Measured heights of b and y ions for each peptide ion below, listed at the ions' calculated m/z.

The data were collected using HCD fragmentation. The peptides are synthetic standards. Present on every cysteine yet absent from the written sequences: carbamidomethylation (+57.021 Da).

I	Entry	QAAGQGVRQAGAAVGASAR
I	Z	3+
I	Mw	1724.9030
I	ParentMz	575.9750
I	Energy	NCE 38
        mz   Relative annotation
    763.91        100     y17 2+
    461.25         62         y5
    728.39         43     y16 2+
    635.85         42     y14 2+
    799.43         26     y18 2+
    560.32         24         y6
    631.35         19         y7
    759.41         18         y9
    175.12         16         y1
    200.10         13         b2
    699.88         11     y15 2+
    557.81          9     y12 2+
    830.45          9        y10
    702.39          8         y8
    404.23          7         y4
    958.51          7        y11
    607.34          6     y13 2+
    328.16          6         b4
    271.14          5         b3
    333.19          4         y3
    896.47          3         b9
    967.51          3        b10
    384.71          2      b8 2+
    246.16          2         y2
    280.66          2      y6 2+
    448.74          2      b9 2+
    548.29          1     b12 2+

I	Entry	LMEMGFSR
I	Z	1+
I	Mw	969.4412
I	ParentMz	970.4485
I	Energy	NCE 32
        mz   Relative annotation
    175.12        100         y1
    597.28         94         y5
    374.17         45         b3
    262.15         17         y2
    562.24         13         b5
    709.30         13         b6
    466.24         12         y4
    409.22          8         y3

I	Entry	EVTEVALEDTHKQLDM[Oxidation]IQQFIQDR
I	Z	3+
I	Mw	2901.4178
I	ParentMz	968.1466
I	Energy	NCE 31
        mz   Relative annotation
   1173.08        100     y19 2+
    459.21         89         b4
   1137.56         66     y18 2+
    330.17         59         b3
    229.12         58         b2
    175.12         52         y1
    934.47         48         y7
   1222.62         42     y20 2+
    418.20         37         y3
    678.36         37         y5
    806.42         35         y6
   1337.66         35     y22 2+
   1081.02         35     y17 2+
    908.46         30     y14 2+
    558.28         29         b5
    531.29         27         y4
    958.99         27     y15 2+
    629.31         27         b6
   1016.50         24     y16 2+
   1194.59         23         y9
   1309.62         21        y10
    839.93         18     y13 2+
    290.15         17         y2
   1287.14         16     y21 2+
   1550.76         15        y12
    984.98         15     b17 2+
   1049.01         14     b18 2+
   1047.56         12         y8
    797.41         12     b14 2+
   1113.04         11     b19 2+
    871.44         11         b8

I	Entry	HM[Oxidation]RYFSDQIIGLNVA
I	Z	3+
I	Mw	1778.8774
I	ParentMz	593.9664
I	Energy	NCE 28
        mz   Relative annotation
    682.82        100     b11 2+
    796.39         81     b13 2+
    597.77         80      b9 2+
    541.23         48      b8 2+
    654.31         44     b10 2+
    739.37         37     b12 2+
    189.12         13         y2
   1194.54          5         b9
    477.20          4      b7 2+
   1081.45          3         b8
    953.39          2         b7
    845.92          2     b14 2+
    303.17          2         y3
    285.10          1         b2
   1364.64          1        b11
    604.27          1         b4
    441.20          1         b3

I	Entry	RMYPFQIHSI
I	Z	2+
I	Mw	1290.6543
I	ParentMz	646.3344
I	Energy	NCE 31
        mz   Relative annotation
    936.48        100         b7
    110.07         97     imm. H
    823.39         76         b6
    356.19         34         y3
    537.27         31      b8 2+
    580.79         28      b9 2+
    695.33         26         b5
    451.21         23         b3
    412.20         16      b6 2+
    219.13          8         y2
   1073.53          5         b8
    348.17          5      b5 2+
    132.10          5         y1
    841.46          4         y7
    469.28          3         y4
    548.26          3         b4
    468.74          2      b7 2+

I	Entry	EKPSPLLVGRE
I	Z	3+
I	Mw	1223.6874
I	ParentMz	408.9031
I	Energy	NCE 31
        mz   Relative annotation
    460.25        100         y4
    573.34         65         y5
    361.18         54         y3
    652.37         16         b6
    148.06         10         y1
    442.23         10         b4
    355.20         10         b3
    230.63          6      y4 2+
    270.14          6      b5 2+
    686.42          5         y6
    258.14          4         b2
    539.28          4         b5
    765.45          4         b7
    326.69          2      b6 2+
    783.47          2         y7
    287.17          2      y5 2+
    870.50          1         y8

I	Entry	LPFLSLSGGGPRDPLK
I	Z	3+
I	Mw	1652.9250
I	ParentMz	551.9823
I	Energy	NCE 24
        mz   Relative annotation
    649.35        100     b13 2+
    722.40         83     y14 2+
    357.25         74         y3
    770.93         50     y15 2+
    648.87         50     y13 2+
    592.33         49     y12 2+
    211.14         25         b2
    358.21         16         b3
    147.11         14         y1
    754.42         12     b15 2+
    548.81          9     y11 2+
    492.27          6     y10 2+
    471.30          6         b4
    697.88          6     b14 2+
    558.33          3         b5
    671.41          3         b6
    448.75          2      y9 2+
    260.20          2         y2
    983.53          1        y10
   1297.69          1        b13

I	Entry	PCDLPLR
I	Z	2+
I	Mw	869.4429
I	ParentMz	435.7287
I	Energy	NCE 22
        mz   Relative annotation
    773.40        100         y6
    613.37         84         y5
    258.09         35         b2
    498.34         30         y4
    385.26         27         y3
    373.12         20         b3
    486.20         12         b4
    387.20         12      y6 2+
    175.12          9         y1
    696.34          3         b6
    583.25          3         b5
    288.20          1         y2

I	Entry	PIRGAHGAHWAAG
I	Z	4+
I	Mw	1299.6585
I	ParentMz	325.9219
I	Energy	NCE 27
        mz   Relative annotation
    449.24        100      b9 2+
    299.83         53      b9 3+
    760.42         40         b8
    361.86         25     b10 3+
    380.71         17      b8 2+
    147.08         15         y2
    345.20         15      b7 2+
    385.54         11     b11 3+
    316.68          6      b6 2+
    577.80          5     b11 2+
    542.28          5     b10 2+
    495.30          5         b5
    632.36          5         b6
    689.38          4         b7
    409.22          2     b12 3+
    897.48          2         b9
    211.46          2      b6 3+

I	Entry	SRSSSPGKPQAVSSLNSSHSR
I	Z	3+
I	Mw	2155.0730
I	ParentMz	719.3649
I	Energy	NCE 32
        mz   Relative annotation
    974.47        100         y9
    787.41         96         b8
    685.34         55     y13 2+
   1144.57         43        y11
    505.24         41         b5
   1073.53         33        y10
    687.32         30         y6
    887.43         28         y8
    591.81         22     b12 2+
    659.31         21         b7
    542.28         16     b11 2+
    442.73         12      b9 2+
   1272.63         11        y12
    175.12         11         y1

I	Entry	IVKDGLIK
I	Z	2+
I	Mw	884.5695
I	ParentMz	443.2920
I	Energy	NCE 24
        mz   Relative annotation
    673.42        100         y6
    213.16         30         b2
    772.49         27         y7
    386.75         24      y7 2+
    545.33         17         y5
    337.22         16      y6 2+
    147.11         14         y1
    430.30          7         y4
    626.39          7         b6
    739.47          6         b7
    260.20          3         y2
    456.28          3         b4
    513.30          1         b5
    341.25          1         b3
    373.28          1         y3
    313.70          1      b6 2+

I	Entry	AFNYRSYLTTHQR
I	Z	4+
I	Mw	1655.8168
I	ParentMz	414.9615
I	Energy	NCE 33
        mz   Relative annotation
    440.24        100         y3
    541.28         94         y4
    642.33         85         y5
    175.12         57         y1
    220.62         52      y3 2+
    303.18         49         y2
    719.86         28     y11 2+
    271.15         27      y4 2+
    662.84         25     y10 2+
    480.24         21     y11 3+
    219.11         17         b2
    755.42         15         y6
    321.67         13      y5 2+
    581.31          9      y9 2+
    442.23          8     y10 3+
    529.27          7     y12 3+
    378.21          5      y6 2+
    503.26          4      y8 2+
    918.48          3         y7
    652.32          3         b5
   1005.51          3         y8
    326.66          2      b5 2+
    459.74          2      y7 2+
    181.10          2      y4 3+

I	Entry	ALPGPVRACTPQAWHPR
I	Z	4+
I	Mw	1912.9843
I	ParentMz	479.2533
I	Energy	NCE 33
        mz   Relative annotation
    816.91        100     y14 2+
    666.35         96         y5
    272.17         93         y2
    595.31         69         y4
    409.23         63         y3
    788.40         57     y13 2+
    891.46         51         y7
    175.12         50         y1
    185.13         49         b2
    446.23         45      y7 2+
    794.41         33         y6
    544.94         31     y14 3+
    577.29         26     y15 3+
    525.94         24     y13 3+
    199.11         16      y4 3+
    205.12         13      y3 2+
    690.34         12     y11 2+
    333.68         10      y5 2+
    739.88          8     y12 2+
    397.71          6      y6 2+